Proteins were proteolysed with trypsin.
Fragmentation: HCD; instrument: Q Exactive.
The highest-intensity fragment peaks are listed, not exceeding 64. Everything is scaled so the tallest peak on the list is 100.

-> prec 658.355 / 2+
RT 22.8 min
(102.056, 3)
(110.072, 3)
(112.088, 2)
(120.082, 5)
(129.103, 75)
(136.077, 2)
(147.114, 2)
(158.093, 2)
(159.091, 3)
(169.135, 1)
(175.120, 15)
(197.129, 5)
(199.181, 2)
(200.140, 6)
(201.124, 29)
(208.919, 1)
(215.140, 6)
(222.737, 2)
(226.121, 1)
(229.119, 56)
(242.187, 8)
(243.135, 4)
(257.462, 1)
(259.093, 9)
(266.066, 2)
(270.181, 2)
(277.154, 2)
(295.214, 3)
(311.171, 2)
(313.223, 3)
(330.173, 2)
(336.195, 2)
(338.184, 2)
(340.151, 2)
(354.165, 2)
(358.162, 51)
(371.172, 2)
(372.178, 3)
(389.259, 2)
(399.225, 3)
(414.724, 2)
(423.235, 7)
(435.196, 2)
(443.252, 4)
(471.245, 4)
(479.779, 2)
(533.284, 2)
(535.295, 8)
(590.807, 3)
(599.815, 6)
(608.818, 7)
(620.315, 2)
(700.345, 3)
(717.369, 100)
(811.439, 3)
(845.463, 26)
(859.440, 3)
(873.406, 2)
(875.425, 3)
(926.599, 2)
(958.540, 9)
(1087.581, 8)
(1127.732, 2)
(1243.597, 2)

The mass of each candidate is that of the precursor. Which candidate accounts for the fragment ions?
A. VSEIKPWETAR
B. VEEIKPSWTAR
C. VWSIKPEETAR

Answer: B, VEEIKPSWTAR. Count the b and y ions that match: 2 for A, 13 for B and 2 for C.

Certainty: 99%
Assigned peaks: y6 = 717.369, b2 = 229.119, b3 = 358.162, a2 = 201.124, y7 = 845.463, y1 = 175.120, internal EE = 259.093, y8 = 958.540, internal IK = 242.187, y9-H2O²⁺ = 535.295, y9 = 1087.581, y10²⁺ = 608.818, y7²⁺ = 423.235, internal EI-CO = 215.140, y10-H2O²⁺ = 599.815, a4 = 443.252, b4 = 471.245, internal EI = 243.135, Imm-E = 102.056, Imm-W = 159.091, y6-NH3 = 700.345, internal EEI = 372.178, y7-NH3²⁺ = 414.724, y8²⁺ = 479.779, b3-H2O = 340.151, y5 = 620.315, y4 = 533.284, y3-NH3 = 330.173, Imm-R-NH3 = 112.088, y1-NH3 = 158.093, internal EEI-H2O = 354.165, internal PSW = 371.172